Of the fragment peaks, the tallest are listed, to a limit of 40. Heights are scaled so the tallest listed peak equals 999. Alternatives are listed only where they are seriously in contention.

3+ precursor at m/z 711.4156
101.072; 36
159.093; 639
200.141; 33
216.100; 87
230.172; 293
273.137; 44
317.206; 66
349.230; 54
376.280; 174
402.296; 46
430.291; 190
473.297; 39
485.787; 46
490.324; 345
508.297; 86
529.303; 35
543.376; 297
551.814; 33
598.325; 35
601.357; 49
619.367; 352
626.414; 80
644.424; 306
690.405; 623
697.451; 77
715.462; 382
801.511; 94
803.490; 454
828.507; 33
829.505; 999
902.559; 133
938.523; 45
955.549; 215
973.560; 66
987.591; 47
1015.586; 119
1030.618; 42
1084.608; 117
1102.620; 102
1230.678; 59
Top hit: [TMT6plex]-SIITANWSQVIAENK[TMT6plex]
P(correct): 0.99
Modified residues: a TMT 6/10/11-plex tag on the N-terminus and a TMT 6/10/11-plex tag on K15
Matched intensity: 90%
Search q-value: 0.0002
Protein match: Trigger factor domain protein (Dhaf_0732, B8FW10)
Residues: 161-175
Taxon: Desulfitobacterium hafniense
Precursor neutral mass: 2131.225 Da
Peak labels:
101.072; 36 (imm Q)
159.093; 639 (imm W)
200.141; 33 (unknown)
216.100; 87 (int SQ)
230.172; 293 (tag ion)
273.137; 44 (unknown)
317.206; 66 (b1)
349.230; 54 (unknown)
376.280; 174 (y1)
402.296; 46 (a2)
430.291; 190 (b2)
473.297; 39 (y2-NH3)
485.787; 46 (unknown)
490.324; 345 (y2)
508.297; 86 (unknown)
529.303; 35 (unknown)
543.376; 297 (b3)
551.814; 33 (unknown)
598.325; 35 (unknown)
601.357; 49 (y3-H2O)
619.367; 352 (y3)
626.414; 80 (b4-H2O)
644.424; 306 (b4)
690.405; 623 (y4)
697.451; 77 (b5-H2O)
715.462; 382 (b5)
801.511; 94 (a6)
803.490; 454 (y5)
828.507; 33 (unknown)
829.505; 999 (b6)
902.559; 133 (y6)
938.523; 45 (unknown)
955.549; 215 (unknown)
973.560; 66 (unknown)
987.591; 47 (a7)
1015.586; 119 (b7)
1030.618; 42 (y7)
1084.608; 117 (b8-H2O)
1102.620; 102 (b8)
1230.678; 59 (b9)

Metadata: The sample derives from Desulfitobacterium hafniense DCB-2. Conditions of this sample: strain: DCB-2; material: cells; extract: OFF-Gel peptide fraction; fraction: 07. Enzyme used for proteolysis: trypsin. Instrument: Orbitrap Fusion Lumos; fragmentation: HCD.